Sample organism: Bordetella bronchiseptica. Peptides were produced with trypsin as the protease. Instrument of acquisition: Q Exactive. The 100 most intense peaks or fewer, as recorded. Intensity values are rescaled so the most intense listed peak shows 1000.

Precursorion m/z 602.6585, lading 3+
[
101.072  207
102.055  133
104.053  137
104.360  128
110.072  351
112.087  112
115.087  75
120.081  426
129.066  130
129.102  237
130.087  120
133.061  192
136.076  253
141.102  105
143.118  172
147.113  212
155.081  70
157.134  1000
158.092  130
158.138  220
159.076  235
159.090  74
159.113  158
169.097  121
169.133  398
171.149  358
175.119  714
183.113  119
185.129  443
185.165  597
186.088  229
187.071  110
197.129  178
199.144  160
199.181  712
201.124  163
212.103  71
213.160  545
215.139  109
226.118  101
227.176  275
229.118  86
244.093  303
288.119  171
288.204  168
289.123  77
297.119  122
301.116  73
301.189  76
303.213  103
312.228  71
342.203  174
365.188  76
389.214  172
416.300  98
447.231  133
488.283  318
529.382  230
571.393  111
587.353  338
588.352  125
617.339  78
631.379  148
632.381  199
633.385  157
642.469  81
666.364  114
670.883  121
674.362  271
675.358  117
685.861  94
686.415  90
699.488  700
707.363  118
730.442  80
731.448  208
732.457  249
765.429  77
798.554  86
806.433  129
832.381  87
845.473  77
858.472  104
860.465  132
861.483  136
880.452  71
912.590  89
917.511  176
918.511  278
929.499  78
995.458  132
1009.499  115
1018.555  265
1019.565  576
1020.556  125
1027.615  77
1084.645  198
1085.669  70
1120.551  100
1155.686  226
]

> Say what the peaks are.
175.119 y1 | 389.214 y3 | 488.283 y4 | 587.353 y5 | 686.415 y6 | 858.472 y8 | 929.499 y9 | 199.144 b2 | 707.363 b6 | 806.433 b7 | 1120.551 b11 | 158.092 y1-NH3 | 171.149 a2 | 110.072 immonium H | 112.087 immonium R-NH3 | 159.090 immonium W | 588.352 y5 isotope

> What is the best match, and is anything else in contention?
VVWHANVAAGDVVVVDR - high

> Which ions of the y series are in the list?
y1, y3, y4, y5, y6, y8 and y9.

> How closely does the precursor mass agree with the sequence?
Calculation gives m/z 602.6601, hence an error of -2.6 ppm.

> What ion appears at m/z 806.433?
Identity of m/z 806.433: b7 - the first 7 residues (VVWHANV), charge 1+.

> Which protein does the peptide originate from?
Orn/Lys/Arg decarboxylase, major domain protein (L490_0597, A0ABR4RLS0), residues 247 to 263.